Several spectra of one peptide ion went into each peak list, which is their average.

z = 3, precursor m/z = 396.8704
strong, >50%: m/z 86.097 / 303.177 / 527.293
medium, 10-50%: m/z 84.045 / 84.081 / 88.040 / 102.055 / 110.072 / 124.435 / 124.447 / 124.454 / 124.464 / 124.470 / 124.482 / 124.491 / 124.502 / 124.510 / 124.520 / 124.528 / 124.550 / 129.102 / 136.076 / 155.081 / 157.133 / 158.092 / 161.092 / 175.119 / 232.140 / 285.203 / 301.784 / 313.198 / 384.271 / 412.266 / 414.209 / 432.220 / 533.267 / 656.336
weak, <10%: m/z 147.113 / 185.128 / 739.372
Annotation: immonium E-H2O = 84.045; immonium D = 88.040; immonium E = 102.055; y1-NH3 = 158.092; y1 = 175.119; y2 = 232.140; a3 = 285.203; y3 = 303.177; b3 = 313.198; a4 = 384.271; b4 = 412.266; y4-H2O = 414.209; y4 = 432.220; b5 = 527.293; y5 = 533.267; b6 = 656.336; b7-H2O = 739.372
Call: RGVVDETEAGR [0.99]
Modified residues: none; Chemical formula: C47H81N17O19; Theoretical neutral mass: 1187.5895 Da; Intensity explained: 47%; Backbone bonds with an ion: 8 of 10; Protein's organism: Escherichia coli; Order not fixed by the main ion series: R1-V3

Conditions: The sample originates from Escherichia coli. Fragmentation | HCD.